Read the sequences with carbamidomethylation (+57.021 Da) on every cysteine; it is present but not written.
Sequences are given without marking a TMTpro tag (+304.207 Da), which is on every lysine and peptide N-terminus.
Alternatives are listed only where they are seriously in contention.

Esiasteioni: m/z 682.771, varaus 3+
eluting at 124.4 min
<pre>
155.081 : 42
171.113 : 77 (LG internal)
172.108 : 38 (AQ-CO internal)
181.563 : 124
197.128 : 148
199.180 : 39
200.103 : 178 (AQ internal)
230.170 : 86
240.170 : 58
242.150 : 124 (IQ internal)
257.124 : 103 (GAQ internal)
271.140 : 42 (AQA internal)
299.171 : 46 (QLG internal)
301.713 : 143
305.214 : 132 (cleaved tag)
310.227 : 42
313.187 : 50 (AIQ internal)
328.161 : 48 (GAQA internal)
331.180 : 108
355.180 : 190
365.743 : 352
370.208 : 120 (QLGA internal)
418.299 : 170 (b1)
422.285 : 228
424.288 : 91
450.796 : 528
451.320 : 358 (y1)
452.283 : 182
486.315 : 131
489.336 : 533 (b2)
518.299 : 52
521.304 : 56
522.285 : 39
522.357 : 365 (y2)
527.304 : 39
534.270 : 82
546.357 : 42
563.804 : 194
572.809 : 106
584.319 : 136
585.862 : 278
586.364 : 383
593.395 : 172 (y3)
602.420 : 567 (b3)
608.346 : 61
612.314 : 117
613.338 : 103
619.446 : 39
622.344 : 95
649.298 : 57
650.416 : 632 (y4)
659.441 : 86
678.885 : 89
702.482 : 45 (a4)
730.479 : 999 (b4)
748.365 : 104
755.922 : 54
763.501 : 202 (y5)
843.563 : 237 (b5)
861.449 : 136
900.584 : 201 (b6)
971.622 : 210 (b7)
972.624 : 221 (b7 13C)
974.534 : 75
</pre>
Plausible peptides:
1) LAIQLGAQALLGAAK (confident, 99%)
Modifications: only the fixed ones
Chemical formula: C81[13C]14H166N20[15N]4O24
Bonds covered: 12 of 14
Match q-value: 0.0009
Protein: Pyrroline-5-carboxylate reductase 2 (PYCR2, Q96C36)
Location: 201-215

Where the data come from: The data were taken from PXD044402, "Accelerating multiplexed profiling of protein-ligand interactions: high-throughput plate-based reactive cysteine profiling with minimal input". Sample organism: Homo sapiens. Conditions of this sample: strain: HEK293T; material: cell lysate; extract: DBIA-labelled cysteine peptides, streptavidin enrichment. The peptides come from proteins digested with trypsin. The peptide ions were fragmented by HCD; the mass spectrometer was Orbitrap Eclipse.